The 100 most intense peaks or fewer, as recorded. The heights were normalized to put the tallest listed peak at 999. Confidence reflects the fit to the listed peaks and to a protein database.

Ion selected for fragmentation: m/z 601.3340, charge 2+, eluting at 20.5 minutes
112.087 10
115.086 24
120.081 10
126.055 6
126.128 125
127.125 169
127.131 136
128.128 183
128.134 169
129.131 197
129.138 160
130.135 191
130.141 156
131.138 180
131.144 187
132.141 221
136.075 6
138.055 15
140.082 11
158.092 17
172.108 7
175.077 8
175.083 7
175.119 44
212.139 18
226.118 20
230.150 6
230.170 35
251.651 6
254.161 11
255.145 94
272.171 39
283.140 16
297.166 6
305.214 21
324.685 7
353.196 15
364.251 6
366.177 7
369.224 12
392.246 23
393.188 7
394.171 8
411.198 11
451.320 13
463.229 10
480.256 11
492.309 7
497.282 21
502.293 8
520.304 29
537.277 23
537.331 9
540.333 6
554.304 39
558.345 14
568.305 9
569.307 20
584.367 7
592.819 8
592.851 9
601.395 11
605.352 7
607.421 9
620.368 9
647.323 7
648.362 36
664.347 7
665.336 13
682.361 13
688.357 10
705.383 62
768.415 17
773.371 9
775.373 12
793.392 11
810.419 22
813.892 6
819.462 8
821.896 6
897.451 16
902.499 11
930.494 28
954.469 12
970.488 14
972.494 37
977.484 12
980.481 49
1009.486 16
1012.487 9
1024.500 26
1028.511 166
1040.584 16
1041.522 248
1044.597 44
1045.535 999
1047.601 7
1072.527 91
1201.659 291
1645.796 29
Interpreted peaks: 175.119 (y1), 272.171 (y2), 497.282 (y4), 554.304 (y5), 682.361 (y6), 810.419 (y7), 392.246 (b1), 520.304 (b2), 648.362 (b3), 705.383 (b4), 930.494 (b6), 158.092 (y1-NH3), 254.161 (y2-H2O), 255.145 (y2-NH3), 480.256 (y4-NH3), 537.277 (y5-NH3), 665.336 (y6-NH3), 793.392 (y7-NH3), 502.293 (b2-H2O), 688.357 (b4-NH3), 364.251 (a1), 492.309 (a2), 620.368 (a3), 902.499 (a6), 592.819 (precursor-NH3^2+), 1201.659 (precursor), 112.087 (imm. R-NH3), 305.214 (tag ion), 126.128 (tag reporter), 127.125 (tag reporter), 127.131 (tag reporter), 128.128 (tag reporter), 128.134 (tag reporter), 129.131 (tag reporter), 129.138 (tag reporter), 130.135 (tag reporter), 130.141 (tag reporter), 131.138 (tag reporter), 131.144 (tag reporter), 132.141 (tag reporter)
Ranked matches:
- [TMTpro]-SQQGPQPR [99%]
Mods: a TMTpro tag on the N-terminus; Chemical formula: C44[13C]7H85N15[15N]2O16; Bond coverage: 6 of 7; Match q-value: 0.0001; Protein's organism: Mus musculus; Observed mass: 1200.653 Da; Order taken from the database: P5-Q6

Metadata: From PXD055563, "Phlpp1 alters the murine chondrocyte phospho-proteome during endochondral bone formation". The sample material stems from Mus musculus. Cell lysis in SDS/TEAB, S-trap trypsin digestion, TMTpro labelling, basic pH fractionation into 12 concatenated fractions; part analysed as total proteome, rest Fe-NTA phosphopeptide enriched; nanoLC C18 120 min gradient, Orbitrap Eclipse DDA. Recorded for this sample: material: chondrocytes; extract: total protein (unenriched); fraction: 04. The digesting enzyme was trypsin.